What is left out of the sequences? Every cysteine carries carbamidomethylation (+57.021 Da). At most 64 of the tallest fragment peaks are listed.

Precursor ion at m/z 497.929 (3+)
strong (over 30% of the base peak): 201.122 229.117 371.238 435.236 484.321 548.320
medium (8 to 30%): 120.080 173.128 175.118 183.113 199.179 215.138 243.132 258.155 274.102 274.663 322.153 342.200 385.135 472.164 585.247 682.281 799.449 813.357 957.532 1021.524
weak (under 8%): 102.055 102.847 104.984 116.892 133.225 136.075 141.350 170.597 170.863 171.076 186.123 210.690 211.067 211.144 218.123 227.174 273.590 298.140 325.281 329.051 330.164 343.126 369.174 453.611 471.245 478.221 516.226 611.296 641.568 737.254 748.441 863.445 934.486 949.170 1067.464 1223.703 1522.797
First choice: DLIESADSILLM[Oxidation]R (prob. 0.99)
PTMs: oxidation on M12 | Calculated mass: 1490.7650 Da | Backbone bonds with an ion: 9 of 12 | Measured neutral mass: 1490.765 Da | Order taken from the database: D1-L2, A6-D7, S8-I9
Peak labels: 102.055 immonium E | 175.118 y1 | 186.123 y3-CH4SO²⁺ | 199.179 LI-CO internal | 201.122 a2 | 215.138 IE-CO internal | 218.123 y3²⁺ | 227.174 LI internal | 229.117 b2 | 243.132 IE internal | 258.155 y2-CH4SO | 274.102 SAD internal | 274.663 y4²⁺ | 322.153 y2 | 330.164 IES internal | 342.200 b3 | 371.238 y3-CH4SO | 435.236 y3 | 471.245 b4 | 484.321 y4-CH4SO | 548.320 y4 | 611.296 b6-H2O | 748.441 y6 | 813.357 b8-H2O | 934.486 y8 | 957.532 y9-CH4SO | 1021.524 y9

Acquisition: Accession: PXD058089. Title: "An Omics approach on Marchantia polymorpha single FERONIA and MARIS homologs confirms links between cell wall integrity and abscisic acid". The sample was taken from Marchantia polymorpha. The sample: run type: fraction series; material: thallus with rhizoids; pooled conditions: Tak-1, Tak-2, Mpfer-1, Mpmri-1; extract: strong cation exchange fractionation; fraction: SCX fraction 5. Protease: trypsin. Mass spectrometer: Q Exactive Plus. Fragmentation method: HCD.